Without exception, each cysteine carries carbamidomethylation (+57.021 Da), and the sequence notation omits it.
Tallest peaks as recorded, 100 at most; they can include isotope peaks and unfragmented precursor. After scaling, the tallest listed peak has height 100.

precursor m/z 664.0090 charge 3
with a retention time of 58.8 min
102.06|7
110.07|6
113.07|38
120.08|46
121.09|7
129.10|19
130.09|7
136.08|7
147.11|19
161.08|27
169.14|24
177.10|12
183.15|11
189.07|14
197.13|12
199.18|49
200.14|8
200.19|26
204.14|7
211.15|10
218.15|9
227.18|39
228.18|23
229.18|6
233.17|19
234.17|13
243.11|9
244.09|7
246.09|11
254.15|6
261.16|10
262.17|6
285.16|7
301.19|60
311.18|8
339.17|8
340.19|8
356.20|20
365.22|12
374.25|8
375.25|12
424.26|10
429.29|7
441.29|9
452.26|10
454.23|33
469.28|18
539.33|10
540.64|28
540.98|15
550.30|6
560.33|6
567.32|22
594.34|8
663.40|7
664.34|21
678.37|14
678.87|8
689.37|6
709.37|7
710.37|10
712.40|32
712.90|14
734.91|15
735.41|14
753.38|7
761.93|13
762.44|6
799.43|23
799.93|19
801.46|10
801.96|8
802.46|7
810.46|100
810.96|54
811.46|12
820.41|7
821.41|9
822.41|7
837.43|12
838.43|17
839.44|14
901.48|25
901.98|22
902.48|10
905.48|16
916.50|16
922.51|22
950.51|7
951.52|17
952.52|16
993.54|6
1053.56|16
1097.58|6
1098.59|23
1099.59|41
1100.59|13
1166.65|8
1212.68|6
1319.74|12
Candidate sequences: {"GMGFEIARPN(+0.98)GAFYIFAK": "good, 95%"}
Modified residues: deamidation on N10
Calculated monoisotopic mass: 1988.9819 Da
Error: +11.7 ppm
Matched intensity: 23%
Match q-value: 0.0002
Organism: Carnobacterium divergens
Order not fixed by the main ion series: G1-M2, A7-N10, G11-I15
Interpreted peaks: 102.06 imm(E), 120.08 imm(F), 121.09 imm(F) M+1, 129.10 y1-H2O, 130.09 y1-NH3, 136.08 imm(Y), 147.11 y1, 161.08 a2, 189.07 b2, 200.14 y2-H2O, 218.15 y2, 246.09 b3, 365.22 y3, 678.37 y12²⁺, 678.87 y12²⁺ M+1, 734.91 y13²⁺, 735.41 y13²⁺ M+1, 799.43 y14²⁺, 799.93 y14²⁺ M+1, 901.48 y16²⁺, 901.98 y16²⁺ M+1, 902.48 y16²⁺ M+2, 916.50 y8

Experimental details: Sample conditions: material: bacterial cells; medium: meat simulation medium; time: exponential growth phase. The peptides result from digestion with trypsin. Mass spectrometer Q Exactive HF-X, fragmentation HCD.